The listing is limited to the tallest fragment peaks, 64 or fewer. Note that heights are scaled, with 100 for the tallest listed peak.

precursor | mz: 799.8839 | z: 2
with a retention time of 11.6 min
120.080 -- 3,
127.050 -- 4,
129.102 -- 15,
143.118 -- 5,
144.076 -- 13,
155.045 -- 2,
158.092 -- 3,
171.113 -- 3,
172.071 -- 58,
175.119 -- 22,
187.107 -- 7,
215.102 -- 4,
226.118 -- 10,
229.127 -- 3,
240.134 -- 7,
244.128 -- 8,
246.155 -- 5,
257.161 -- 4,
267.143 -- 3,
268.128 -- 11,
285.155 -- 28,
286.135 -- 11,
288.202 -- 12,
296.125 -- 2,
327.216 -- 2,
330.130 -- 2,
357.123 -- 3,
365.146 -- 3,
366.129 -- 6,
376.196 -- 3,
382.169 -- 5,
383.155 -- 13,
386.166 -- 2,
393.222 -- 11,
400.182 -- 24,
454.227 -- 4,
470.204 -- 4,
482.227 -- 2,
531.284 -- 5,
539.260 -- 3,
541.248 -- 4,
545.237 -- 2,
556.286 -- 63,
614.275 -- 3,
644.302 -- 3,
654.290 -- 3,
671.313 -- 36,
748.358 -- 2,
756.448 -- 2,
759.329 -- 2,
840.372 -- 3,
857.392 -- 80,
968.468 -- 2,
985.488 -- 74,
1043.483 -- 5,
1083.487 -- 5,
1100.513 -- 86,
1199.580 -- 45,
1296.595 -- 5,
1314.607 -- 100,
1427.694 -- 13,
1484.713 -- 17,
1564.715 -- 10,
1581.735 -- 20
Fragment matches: 175.119 is y1 +R | 246.155 is y2 +A | 393.222 is y3 +F | 556.286 is y4 +Y | 671.313 is y5 +D | 857.392 is y6 +W | 985.488 is y7 +K | 1100.513 is y8 +D | 1199.580 is y9 +V | 1314.607 is y10 +D | 1427.694 is y11 +I | 1484.713 is y12 +G | 172.071 is b2 +NG | 285.155 is b3 +I | 400.182 is b4 +D | 614.275 is b6 +VD | 1043.483 is b9 +KWD | 158.092 is y1-NH3 | 229.127 is y2-NH3 | 376.196 is y3-NH3 | 539.260 is y4-NH3 | 654.290 is y5-NH3 | 840.372 is y6-NH3 | 968.468 is y7-NH3 | 1083.487 is y8-NH3 | 1296.595 is y10-H2O | 155.045 is b2-NH3 | 267.143 is b3-H2O | 268.128 is b3-NH3 | 382.169 is b4-H2O | 383.155 is b4-NH3 | 482.227 is b5-NH3 | 144.076 is a2 | 257.161 is a3 | 143.118 is GI-CO internal | 171.113 is GI internal | 187.107 is DV-CO internal | 215.102 is DV internal | 244.128 is DK internal | 330.130 is DVD internal | 545.237 is DKWD internal | 120.080 is imm. F
Top candidate: NGIDVDKWDYFAR - almost certain, 99%
Molecular formula: C73H103N19O22 | Error: +0.5 ppm | Share of listed intensity explained: 85% | Cleavages seen: 12 of 12 | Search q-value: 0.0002 | Measured neutral mass: 1597.753 Da | Order taken from the database: none

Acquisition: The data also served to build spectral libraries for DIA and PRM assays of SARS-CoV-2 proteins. Protease: trypsin. The spectra were recorded on Orbitrap Fusion Lumos.